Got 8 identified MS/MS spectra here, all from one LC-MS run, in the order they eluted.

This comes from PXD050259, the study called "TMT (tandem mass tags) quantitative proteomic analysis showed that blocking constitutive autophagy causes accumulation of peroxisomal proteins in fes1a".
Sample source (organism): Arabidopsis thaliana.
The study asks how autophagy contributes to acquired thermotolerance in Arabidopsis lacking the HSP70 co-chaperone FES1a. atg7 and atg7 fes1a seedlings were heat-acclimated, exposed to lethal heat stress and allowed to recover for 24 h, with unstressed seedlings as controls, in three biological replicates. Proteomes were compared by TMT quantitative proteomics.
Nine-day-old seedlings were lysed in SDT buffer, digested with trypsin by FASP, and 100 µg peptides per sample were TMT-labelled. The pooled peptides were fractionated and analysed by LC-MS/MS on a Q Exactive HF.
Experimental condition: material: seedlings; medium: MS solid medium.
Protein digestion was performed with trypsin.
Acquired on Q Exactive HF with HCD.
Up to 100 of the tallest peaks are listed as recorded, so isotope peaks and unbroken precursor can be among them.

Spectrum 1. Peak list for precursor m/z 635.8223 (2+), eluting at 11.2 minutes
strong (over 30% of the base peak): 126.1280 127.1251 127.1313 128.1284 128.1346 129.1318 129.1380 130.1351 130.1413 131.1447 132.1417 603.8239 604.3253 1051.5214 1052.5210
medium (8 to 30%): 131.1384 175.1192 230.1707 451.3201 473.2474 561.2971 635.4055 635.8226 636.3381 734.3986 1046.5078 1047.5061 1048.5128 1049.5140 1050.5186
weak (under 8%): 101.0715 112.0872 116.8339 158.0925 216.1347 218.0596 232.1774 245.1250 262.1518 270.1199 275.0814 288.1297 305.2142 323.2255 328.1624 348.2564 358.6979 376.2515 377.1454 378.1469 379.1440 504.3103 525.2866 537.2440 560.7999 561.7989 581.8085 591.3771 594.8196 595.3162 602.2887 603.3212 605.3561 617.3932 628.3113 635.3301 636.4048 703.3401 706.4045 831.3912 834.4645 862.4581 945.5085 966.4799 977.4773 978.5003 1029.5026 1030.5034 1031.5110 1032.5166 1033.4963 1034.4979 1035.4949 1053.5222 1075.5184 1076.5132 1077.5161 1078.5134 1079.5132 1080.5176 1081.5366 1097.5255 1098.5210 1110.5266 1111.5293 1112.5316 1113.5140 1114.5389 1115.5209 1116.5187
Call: (tmtpro)-AQTEQM(ox)SR
Certainty: probable, 90%
Precursor mass error: -0.6 ppm; Intensity explained: 64%; Neutral mass: 1269.630 Da; Residues the ladder does not order: none
Fragment matches: 101.0715 is imm. Q, 112.0872 is imm. R-NH3, 126.1280 is reporter ion, 127.1251 is reporter ion, 127.1313 is reporter ion, 128.1284 is reporter ion, 128.1346 is reporter ion, 129.1318 is reporter ion, 129.1380 is reporter ion, 130.1351 is reporter ion, 130.1413 is reporter ion, 131.1384 is reporter ion, 131.1447 is reporter ion, 132.1417 is reporter ion, 158.0925 is y1-NH3, 175.1192 is y1, 245.1250 is y2-NH3, 262.1518 is y2, 305.2142 is whole tag, 348.2564 is a1, 376.2515 is b1, 473.2474 is y4-CH4SO, 504.3103 is b2, 537.2440 is y4, 602.2887 is y5-CH4SO, 603.8239 is p-CH4SO^2, 604.3253 is p-CH4SO^2 iso1, 605.3561 is b3, 635.8226 is p^2, 703.3401 is y6-CH4SO, 706.4045 is a4, 734.3986 is b4, 831.3912 is y7-CH4SO, 834.4645 is a5, 862.4581 is b5, 1078.5134 is b7-H2O, 1079.5132 is b7-H2O iso1, 1080.5176 is b7-H2O iso2

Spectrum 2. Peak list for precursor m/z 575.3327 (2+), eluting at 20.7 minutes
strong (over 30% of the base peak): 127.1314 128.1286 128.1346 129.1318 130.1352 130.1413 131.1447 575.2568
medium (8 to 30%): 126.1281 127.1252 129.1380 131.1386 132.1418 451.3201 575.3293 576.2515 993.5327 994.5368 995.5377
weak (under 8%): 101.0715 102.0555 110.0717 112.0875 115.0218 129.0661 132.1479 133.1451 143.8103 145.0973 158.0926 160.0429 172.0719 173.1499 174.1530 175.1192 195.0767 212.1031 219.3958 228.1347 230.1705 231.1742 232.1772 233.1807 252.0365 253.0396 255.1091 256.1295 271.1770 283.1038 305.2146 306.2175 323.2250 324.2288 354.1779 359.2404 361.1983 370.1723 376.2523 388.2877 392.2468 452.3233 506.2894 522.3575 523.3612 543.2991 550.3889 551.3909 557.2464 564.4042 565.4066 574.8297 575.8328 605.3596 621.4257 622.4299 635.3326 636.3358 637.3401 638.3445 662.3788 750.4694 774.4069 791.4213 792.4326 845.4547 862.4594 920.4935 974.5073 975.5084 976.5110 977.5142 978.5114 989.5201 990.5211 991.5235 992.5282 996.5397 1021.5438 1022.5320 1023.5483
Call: (tmtpro)-ATQGEAIR
Certainty: probable, 90%
Precursor mass error: +3.0 ppm; Intensity explained: 64%; Neutral mass: 1148.651 Da; Residues the ladder does not order: T2-Q3
Fragment matches: 101.0715 is imm. Q, 102.0555 is imm. E, 112.0875 is imm. R-NH3, 126.1281 is reporter ion, 127.1252 is reporter ion, 127.1314 is reporter ion, 128.1286 is reporter ion, 128.1346 is reporter ion, 129.1318 is reporter ion, 129.1380 is reporter ion, 130.1352 is reporter ion, 130.1413 is reporter ion, 131.1386 is reporter ion, 131.1447 is reporter ion, 132.1418 is reporter ion, 132.1479 is reporter ion, 133.1451 is reporter ion, 158.0926 is y1-NH3, 175.1192 is y1, 271.1770 is y2-NH3, 305.2146 is whole tag, 306.2175 is whole tag iso1, 359.2404 is y3, 376.2523 is b1, 575.3293 is p^2, 575.8328 is p^2 iso1, 605.3596 is b3, 662.3788 is b4, 774.4069 is y7, 791.4213 is b5, 862.4594 is b6

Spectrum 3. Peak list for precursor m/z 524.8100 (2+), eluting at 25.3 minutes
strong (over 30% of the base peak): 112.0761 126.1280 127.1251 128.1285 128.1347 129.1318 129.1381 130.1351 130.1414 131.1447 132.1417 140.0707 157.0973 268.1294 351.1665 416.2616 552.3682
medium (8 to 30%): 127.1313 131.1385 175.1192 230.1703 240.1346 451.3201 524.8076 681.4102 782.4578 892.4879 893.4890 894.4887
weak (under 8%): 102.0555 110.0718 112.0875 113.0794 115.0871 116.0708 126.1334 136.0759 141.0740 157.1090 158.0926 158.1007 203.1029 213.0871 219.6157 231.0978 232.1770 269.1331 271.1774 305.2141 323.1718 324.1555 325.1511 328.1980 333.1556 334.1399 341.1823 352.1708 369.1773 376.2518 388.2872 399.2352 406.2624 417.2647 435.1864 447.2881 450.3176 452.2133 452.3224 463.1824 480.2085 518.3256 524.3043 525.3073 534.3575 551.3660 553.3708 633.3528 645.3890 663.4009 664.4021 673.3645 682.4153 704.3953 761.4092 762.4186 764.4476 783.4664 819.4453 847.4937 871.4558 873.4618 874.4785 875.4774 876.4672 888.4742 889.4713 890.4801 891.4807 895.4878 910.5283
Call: (tmtpro)-AAADAGIR
Certainty: probable, 90%
Precursor mass error: +5.4 ppm; Intensity explained: 48%; Neutral mass: 1047.605 Da; Residues the ladder does not order: none
Fragment matches: 112.0875 is imm. R-NH3, 126.1280 is reporter ion, 126.1334 is reporter ion, 127.1251 is reporter ion, 127.1313 is reporter ion, 128.1285 is reporter ion, 128.1347 is reporter ion, 129.1318 is reporter ion, 129.1381 is reporter ion, 130.1351 is reporter ion, 130.1414 is reporter ion, 131.1385 is reporter ion, 131.1447 is reporter ion, 132.1417 is reporter ion, 157.1090 is y1-H2O, 158.0926 is y1-NH3, 175.1192 is y1, 271.1774 is y2-NH3, 305.2141 is whole tag, 328.1980 is y3-NH3, 376.2518 is b1, 399.2352 is y4-NH3, 416.2616 is y4, 417.2647 is y4 iso1, 447.2881 is b2, 518.3256 is b3, 524.8076 is p^2, 525.3073 is p^2 iso1, 633.3528 is b4, 673.3645 is y7, 704.3953 is b5, 761.4092 is b6, 762.4186 is b6 iso1

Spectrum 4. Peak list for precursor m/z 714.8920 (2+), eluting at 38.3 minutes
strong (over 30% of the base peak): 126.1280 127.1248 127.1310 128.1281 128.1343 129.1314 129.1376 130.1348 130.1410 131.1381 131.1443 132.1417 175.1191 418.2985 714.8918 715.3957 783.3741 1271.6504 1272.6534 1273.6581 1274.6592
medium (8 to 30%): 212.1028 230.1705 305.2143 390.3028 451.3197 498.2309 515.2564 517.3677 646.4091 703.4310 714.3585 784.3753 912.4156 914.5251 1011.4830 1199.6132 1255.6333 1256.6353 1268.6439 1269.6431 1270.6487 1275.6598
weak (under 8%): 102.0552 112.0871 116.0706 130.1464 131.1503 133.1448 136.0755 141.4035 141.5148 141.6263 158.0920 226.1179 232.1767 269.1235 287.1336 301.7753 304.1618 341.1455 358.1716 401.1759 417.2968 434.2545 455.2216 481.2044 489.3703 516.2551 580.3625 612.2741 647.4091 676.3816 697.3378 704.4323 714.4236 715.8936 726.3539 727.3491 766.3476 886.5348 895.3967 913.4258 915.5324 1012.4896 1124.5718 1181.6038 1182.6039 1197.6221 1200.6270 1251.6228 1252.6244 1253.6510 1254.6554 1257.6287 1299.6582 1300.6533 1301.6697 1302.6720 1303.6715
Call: (tmtpro)-LVEGPNPNER
Certainty: secure, 99%
Precursor mass error: +0.1 ppm; Intensity explained: 73%; Neutral mass: 1427.769 Da; Residues the ladder does not order: P5-N6, P7-N8
Fragment matches: 102.0552 is imm. E, 112.0871 is imm. R-NH3, 126.1280 is reporter ion, 127.1248 is reporter ion, 127.1310 is reporter ion, 128.1281 is reporter ion, 128.1343 is reporter ion, 129.1314 is reporter ion, 129.1376 is reporter ion, 130.1348 is reporter ion, 130.1410 is reporter ion, 130.1464 is reporter ion, 131.1381 is reporter ion, 131.1443 is reporter ion, 131.1503 is reporter ion, 132.1417 is reporter ion, 133.1448 is reporter ion, 158.0920 is y1-NH3, 175.1191 is y1, 212.1028 is int. PN, 269.1235 is int. GPN, 287.1336 is y2-NH3, 304.1618 is y2, 305.2143 is whole tag, 341.1455 is int. PNE, 390.3028 is a1, 401.1759 is y3-NH3, 418.2985 is b1, 489.3703 is a2, 498.2309 is y4-NH3, 515.2564 is y4, 516.2551 is y4 iso1, 517.3677 is b2, 612.2741 is y5-NH3, 646.4091 is b3, 647.4091 is b3 iso1, 703.4310 is b4, 704.4323 is b4 iso1, 714.8918 is p^2, 715.3957 is p^2 iso1, 715.8936 is p^2 iso2, 726.3539 is y6, 766.3476 is y7-NH3, 783.3741 is y7, 784.3753 is y7 iso1, 886.5348 is a6, 895.3967 is y8-NH3, 912.4156 is y8, 913.4258 is y8 iso1, 914.5251 is b6, 915.5324 is b6 iso1, 1011.4830 is y9, 1012.4896 is y9 iso1, 1254.6554 is b9

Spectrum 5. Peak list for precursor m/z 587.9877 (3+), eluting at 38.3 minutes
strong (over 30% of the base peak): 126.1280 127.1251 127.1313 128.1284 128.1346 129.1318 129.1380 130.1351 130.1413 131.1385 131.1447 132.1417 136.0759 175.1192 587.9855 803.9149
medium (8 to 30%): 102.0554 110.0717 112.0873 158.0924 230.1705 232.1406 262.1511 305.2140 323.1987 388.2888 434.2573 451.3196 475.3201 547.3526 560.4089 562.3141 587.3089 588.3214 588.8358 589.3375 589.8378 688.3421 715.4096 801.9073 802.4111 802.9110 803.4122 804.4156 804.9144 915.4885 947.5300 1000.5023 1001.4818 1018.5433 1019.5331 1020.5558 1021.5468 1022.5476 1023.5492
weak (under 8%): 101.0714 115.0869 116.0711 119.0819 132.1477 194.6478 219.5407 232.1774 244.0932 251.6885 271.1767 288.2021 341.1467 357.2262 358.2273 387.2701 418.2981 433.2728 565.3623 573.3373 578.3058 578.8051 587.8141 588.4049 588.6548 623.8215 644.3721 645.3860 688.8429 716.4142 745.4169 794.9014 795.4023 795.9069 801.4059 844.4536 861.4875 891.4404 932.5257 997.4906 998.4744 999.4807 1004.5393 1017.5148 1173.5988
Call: (tmtpro)-QREEAEAAGEVLR
Certainty: secure, 99%
Precursor mass error: +4.0 ppm; Intensity explained: 64%; Neutral mass: 1760.941 Da; Residues the ladder does not order: R2-E4
Fragment matches: 101.0714 is imm. Q, 102.0554 is imm. E, 112.0873 is imm. R-NH3, 126.1280 is reporter ion, 127.1251 is reporter ion, 127.1313 is reporter ion, 128.1284 is reporter ion, 128.1346 is reporter ion, 129.1318 is reporter ion, 129.1380 is reporter ion, 130.1351 is reporter ion, 130.1413 is reporter ion, 131.1385 is reporter ion, 131.1447 is reporter ion, 132.1417 is reporter ion, 132.1477 is reporter ion, 158.0924 is y1-NH3, 175.1192 is y1, 271.1767 is y2-NH3, 288.2021 is y2, 305.2140 is whole tag, 387.2701 is y3, 433.2728 is b1, 573.3373 is y5, 587.9855 is p^3, 588.3214 is p^3 iso1, 588.6548 is p^3 iso2, 623.8215 is b9^2, 644.3721 is y6, 688.3421 is b10^2, 688.8429 is b10^2 iso1, 715.4096 is y7, 716.4142 is y7 iso1, 844.4536 is y8, 915.4885 is y9

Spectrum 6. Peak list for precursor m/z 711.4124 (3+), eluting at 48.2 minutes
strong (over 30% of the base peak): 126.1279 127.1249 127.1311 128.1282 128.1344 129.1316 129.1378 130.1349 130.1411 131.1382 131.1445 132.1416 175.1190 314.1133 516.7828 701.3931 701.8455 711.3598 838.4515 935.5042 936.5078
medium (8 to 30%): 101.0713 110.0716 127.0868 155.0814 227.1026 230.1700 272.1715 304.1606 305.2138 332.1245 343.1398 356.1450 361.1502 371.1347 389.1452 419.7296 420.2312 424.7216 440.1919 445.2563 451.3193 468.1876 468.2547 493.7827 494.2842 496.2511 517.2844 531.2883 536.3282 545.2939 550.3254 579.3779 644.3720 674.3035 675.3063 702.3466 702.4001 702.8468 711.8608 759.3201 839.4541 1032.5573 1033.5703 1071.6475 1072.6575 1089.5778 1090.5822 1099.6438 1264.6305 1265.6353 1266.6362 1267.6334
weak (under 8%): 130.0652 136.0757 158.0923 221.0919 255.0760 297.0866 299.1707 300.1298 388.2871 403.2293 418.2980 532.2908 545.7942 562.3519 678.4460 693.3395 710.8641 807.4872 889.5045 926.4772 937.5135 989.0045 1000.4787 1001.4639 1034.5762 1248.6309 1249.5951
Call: (tmtpro)-RVAEEPIPEEVQK(tmtpro)
Certainty: probable, 90%
Precursor mass error: +0.9 ppm; Intensity explained: 40%; Neutral mass: 2131.215 Da; Residues the ladder does not order: R1-E5, P8-E9
Fragment matches: 101.0713 is imm. Q, 126.1279 is reporter ion, 127.1249 is reporter ion, 127.1311 is reporter ion, 128.1282 is reporter ion, 128.1344 is reporter ion, 129.1316 is reporter ion, 129.1378 is reporter ion, 130.1349 is reporter ion, 130.1411 is reporter ion, 131.1382 is reporter ion, 131.1445 is reporter ion, 132.1416 is reporter ion, 305.2138 is whole tag, 445.2563 is b5^2, 451.3193 is y1, 493.7827 is b6^2, 494.2842 is b6^2 iso1, 550.3254 is b7^2, 562.3519 is y2-NH3, 579.3779 is y2, 678.4460 is y3, 807.4872 is y4, 889.5045 is b5, 1071.6475 is a7, 1072.6575 is a7 iso1, 1099.6438 is b7

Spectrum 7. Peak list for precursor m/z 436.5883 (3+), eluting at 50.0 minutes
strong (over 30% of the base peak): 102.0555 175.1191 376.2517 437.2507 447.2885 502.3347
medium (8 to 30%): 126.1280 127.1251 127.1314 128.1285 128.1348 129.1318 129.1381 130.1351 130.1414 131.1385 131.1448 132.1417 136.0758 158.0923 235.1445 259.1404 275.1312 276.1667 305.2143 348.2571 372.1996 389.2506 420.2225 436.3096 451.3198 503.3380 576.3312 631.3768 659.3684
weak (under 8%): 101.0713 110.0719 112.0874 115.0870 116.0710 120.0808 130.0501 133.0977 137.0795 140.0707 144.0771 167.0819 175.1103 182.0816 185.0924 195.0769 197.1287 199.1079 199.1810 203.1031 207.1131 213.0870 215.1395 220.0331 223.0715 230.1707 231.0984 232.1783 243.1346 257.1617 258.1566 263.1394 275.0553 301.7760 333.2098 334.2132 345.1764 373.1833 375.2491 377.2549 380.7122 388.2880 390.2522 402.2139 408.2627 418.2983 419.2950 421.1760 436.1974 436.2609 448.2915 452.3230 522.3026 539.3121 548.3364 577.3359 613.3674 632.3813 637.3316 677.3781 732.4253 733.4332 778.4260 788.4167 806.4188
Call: (tmtpro)-AAETELLTR
Certainty: secure, 99%
Precursor mass error: +1.0 ppm; Intensity explained: 65%; Neutral mass: 1306.743 Da; Residues the ladder does not order: none
Fragment matches: 102.0555 is imm. E, 112.0874 is imm. R-NH3, 126.1280 is reporter ion, 127.1251 is reporter ion, 127.1314 is reporter ion, 128.1285 is reporter ion, 128.1348 is reporter ion, 129.1318 is reporter ion, 129.1381 is reporter ion, 130.1351 is reporter ion, 130.1414 is reporter ion, 131.1385 is reporter ion, 131.1448 is reporter ion, 132.1417 is reporter ion, 158.0923 is y1-NH3, 175.1191 is y1, 197.1287 is int. LT-H2O, 203.1031 is int. ET-CO, 213.0870 is int. ET-H2O, 215.1395 is int. LT, 231.0984 is int. ET, 243.1346 is int. EL, 258.1566 is y2-H2O, 259.1404 is y2-NH3, 276.1667 is y2, 305.2143 is whole tag, 348.2571 is a1, 376.2517 is b1, 377.2549 is b1 iso1, 389.2506 is y3, 390.2522 is y3 iso1, 419.2950 is a2, 447.2885 is b2, 448.2915 is b2 iso1, 502.3347 is y4, 503.3380 is y4 iso1, 548.3364 is a3, 576.3312 is b3, 577.3359 is b3 iso1, 613.3674 is y5-H2O, 631.3768 is y5, 632.3813 is y5 iso1, 659.3684 is b4-H2O, 677.3781 is b4, 732.4253 is y6, 733.4332 is y6 iso1, 778.4260 is a5, 788.4167 is b5-H2O, 806.4188 is b5

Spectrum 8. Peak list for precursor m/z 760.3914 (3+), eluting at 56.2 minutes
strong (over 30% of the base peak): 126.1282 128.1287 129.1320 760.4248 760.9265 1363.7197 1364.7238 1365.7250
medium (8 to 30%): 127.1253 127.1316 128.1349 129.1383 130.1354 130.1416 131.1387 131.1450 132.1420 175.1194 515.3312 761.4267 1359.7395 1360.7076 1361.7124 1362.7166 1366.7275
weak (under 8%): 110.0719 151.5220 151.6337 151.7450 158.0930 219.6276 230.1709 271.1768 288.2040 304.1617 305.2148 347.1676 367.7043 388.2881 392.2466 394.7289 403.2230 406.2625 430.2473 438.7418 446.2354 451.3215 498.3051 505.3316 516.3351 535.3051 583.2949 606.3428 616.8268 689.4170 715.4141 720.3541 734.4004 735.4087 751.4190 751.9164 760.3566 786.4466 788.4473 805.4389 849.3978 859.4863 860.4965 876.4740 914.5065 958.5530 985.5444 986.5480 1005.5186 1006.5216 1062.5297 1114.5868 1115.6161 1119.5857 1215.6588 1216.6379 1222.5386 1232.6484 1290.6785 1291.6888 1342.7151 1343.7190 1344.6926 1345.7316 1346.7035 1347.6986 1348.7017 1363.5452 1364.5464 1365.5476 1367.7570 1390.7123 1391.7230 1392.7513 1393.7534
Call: (tmtpro)-SIPEGAVVC(cam)NVEHHVGDR
Certainty: probable, 90%
Precursor mass error: +3.3 ppm; Intensity explained: 42%; Neutral mass: 2278.152 Da; Residues the ladder does not order: P3-G5, C9-V11, G16-D17
Fragment matches: 110.0719 is imm. H, 126.1282 is reporter ion, 127.1253 is reporter ion, 127.1316 is reporter ion, 128.1287 is reporter ion, 128.1349 is reporter ion, 129.1320 is reporter ion, 129.1383 is reporter ion, 130.1354 is reporter ion, 130.1416 is reporter ion, 131.1387 is reporter ion, 131.1450 is reporter ion, 132.1420 is reporter ion, 158.0930 is y1-NH3, 175.1194 is y1, 305.2148 is whole tag, 347.1676 is y3, 392.2466 is b1, 446.2354 is y4, 505.3316 is b2, 583.2949 is y5, 720.3541 is y6, 788.4473 is b5, 849.3978 is y7, 859.4863 is b6, 860.4965 is b6 iso1, 958.5530 is b7, 1222.5386 is y10
Probably co-isolated: (tmtpro)-TEAQAAENLIR (2+), giving 288.2040 is y2, 515.3312 is y4, 535.3051 is b2, 606.3428 is b3, 715.4141 is y6, 734.4004 is b4, 786.4466 is y7, 805.4389 is b5, 876.4740 is b6, 914.5065 is y8, 985.5444 is y9, 1005.5186 is b7, 1114.5868 is y10, 1232.6484 is b9, 1345.7316 is b10